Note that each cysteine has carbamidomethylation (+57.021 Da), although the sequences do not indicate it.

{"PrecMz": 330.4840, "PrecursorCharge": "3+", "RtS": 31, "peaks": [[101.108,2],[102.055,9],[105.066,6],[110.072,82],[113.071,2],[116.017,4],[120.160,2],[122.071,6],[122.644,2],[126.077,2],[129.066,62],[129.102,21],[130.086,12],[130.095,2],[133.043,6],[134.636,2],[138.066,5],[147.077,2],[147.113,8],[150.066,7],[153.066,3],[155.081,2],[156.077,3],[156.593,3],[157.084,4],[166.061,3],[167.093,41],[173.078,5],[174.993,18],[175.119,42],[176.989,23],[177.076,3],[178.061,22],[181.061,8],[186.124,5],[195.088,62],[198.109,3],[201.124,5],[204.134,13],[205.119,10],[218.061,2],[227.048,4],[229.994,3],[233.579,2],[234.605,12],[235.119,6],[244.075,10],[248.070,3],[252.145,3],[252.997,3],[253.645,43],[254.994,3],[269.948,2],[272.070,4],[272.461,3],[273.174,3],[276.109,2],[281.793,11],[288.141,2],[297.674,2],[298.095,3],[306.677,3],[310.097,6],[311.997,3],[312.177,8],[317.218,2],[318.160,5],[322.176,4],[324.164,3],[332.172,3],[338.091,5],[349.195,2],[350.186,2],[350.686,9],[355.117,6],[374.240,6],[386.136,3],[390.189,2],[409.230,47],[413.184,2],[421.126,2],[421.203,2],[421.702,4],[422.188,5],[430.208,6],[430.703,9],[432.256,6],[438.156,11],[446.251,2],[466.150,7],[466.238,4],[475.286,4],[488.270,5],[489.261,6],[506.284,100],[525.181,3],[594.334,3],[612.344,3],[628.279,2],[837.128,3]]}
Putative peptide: ECGHPPHR - 0.99
Error: +0.4 ppm; Species: Salmo salar; Observed mass: 988.430 Da; Order not shown by the fragments: none
Fragment matches: a1 = 102.055, imm H = 110.072, imm C(cam) = 133.043, y2^2 = 156.593, int. GH-CO = 167.093, y1 = 175.119, int. GH = 195.088, y3^2 = 205.119, int. CG = 218.061, b4-H2O^2 = 233.579, int. HP = 235.119, y4^2 = 253.645, b2-H2O = 272.070, y2 = 312.177, y5^2 = 322.176, int. HPP = 332.172, y6^2 = 350.686, int. CGH = 355.117, y3 = 409.230, y7-NH3^2 = 422.188, y7^2 = 430.703, b4-H2O = 466.150, y4-H2O = 488.270, y4-NH3 = 489.261, y4 = 506.284
Another precursor seems to contribute: KSCHTGLGK (3+), giving y1 = 147.113, y2 = 204.134, y3 = 317.218, y4 = 374.240, y5 = 475.286, y6 = 612.344

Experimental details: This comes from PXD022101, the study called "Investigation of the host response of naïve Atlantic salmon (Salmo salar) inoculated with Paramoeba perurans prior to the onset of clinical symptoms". Species of origin: Salmo salar. Recorded for this sample: material: blood serum. The proteins were cleaved with trypsin. Mass spectrometer Q Exactive, fragmentation HCD.